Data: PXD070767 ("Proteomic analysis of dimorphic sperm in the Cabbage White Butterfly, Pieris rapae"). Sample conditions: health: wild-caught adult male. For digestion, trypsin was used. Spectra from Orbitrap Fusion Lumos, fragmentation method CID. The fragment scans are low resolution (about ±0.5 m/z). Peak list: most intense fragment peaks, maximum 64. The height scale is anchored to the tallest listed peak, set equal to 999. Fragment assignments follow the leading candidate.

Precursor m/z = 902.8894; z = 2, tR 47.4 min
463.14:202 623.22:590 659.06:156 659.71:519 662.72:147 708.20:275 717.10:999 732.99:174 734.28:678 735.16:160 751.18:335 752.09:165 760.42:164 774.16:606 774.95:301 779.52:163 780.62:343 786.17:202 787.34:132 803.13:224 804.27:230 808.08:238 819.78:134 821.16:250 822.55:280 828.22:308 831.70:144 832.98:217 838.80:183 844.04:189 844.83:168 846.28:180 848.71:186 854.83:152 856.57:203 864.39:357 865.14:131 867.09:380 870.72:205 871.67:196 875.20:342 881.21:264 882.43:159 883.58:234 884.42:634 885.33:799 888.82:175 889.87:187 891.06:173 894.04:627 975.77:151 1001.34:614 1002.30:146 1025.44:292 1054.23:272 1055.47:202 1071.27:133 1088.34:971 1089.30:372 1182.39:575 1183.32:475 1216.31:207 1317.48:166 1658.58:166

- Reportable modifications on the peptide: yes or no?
  Yes: carbamidomethylation on C11 and carbamidomethylation on C12.

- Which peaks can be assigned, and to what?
  y4: 463.14
y5: 623.22
y6: 751.18
y7: 864.39
y8: 1001.34
y9: 1088.34
y10: 1216.31
y11: 1317.48
y11^2: 659.71
y13^2: 774.16
b6: 717.10
b7: 804.27
b9: 1054.23
b10: 1182.39
b14: 1658.58
y7-H2O: 846.28
b7-H2O: 786.17
precursor-H2O^2: 894.04
y6 13C: 752.09
b7-H2O 13C: 787.34
y8 13C: 1002.30
y9 13C: 1089.30
b10 13C: 1183.32

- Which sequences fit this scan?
  AWDDTQSHLQC(+57.02)C(+57.02)GVK (prob. 99%)

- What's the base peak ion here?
  The ion b6 gives the peak at m/z 717.10; it corresponds to the first 6 residues (AWDDTQ), charge 1+.

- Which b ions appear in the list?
  b6, b7, b9, b10 and b14.

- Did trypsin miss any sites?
  Zero missed sites.

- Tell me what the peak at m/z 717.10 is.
  The identity of the m/z 717.10 peak is b6: the first 6 residues (AWDDTQ), charge 1+.